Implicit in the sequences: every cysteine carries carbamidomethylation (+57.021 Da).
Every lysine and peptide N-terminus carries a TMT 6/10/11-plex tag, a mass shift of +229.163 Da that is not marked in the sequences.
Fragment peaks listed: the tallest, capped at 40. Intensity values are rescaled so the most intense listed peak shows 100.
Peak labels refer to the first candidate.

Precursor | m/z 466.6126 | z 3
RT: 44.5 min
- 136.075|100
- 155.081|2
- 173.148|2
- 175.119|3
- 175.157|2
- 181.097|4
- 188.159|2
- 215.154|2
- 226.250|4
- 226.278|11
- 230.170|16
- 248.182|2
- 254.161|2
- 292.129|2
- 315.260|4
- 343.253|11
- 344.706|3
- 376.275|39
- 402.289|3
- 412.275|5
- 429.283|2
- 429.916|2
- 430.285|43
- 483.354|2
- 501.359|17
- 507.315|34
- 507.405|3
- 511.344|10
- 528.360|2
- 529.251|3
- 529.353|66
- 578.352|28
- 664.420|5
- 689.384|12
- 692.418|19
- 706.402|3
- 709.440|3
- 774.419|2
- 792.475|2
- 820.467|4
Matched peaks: 136.08 immonium Y | 230.17 tag ion | 254.16 y2^2 | 292.13 internal YQ | 315.26 a1 | 343.25 b1 | 376.28 y1 | 402.29 a2 | 412.28 b2-H2O | 430.29 b2 | 501.36 a3 | 507.32 y2 | 511.34 b3-H2O | 529.35 b3 | 578.35 y3 | 664.42 a4 | 689.38 y4-NH3 | 692.42 b4 | 792.48 a5 | 820.47 b5
Proposed peptide: LSVYQAMK
Certainty: very high
Lower-ranked matches: n/a
Modifications: only the fixed ones
Chemical formula: C58[13C]8H110N12[15N]2O16S
Share of listed intensity explained: 87%
Backbone bonds with an ion: 7 of 7
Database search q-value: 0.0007
Protein's organism: Homo sapiens
Precursor neutral mass: 1396.816 Da
Order not fixed by the main ion series: none

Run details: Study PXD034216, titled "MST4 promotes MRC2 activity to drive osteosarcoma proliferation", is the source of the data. The sample comes from Homo sapiens. Sample details: strain: SaOS-2; material: osteosarcoma cells; tmt mix: MST4 overexpression and empty vector control, three replicates each. Digestion: trypsin. The spectra come from Orbitrap Fusion, and fragmentation was by HCD.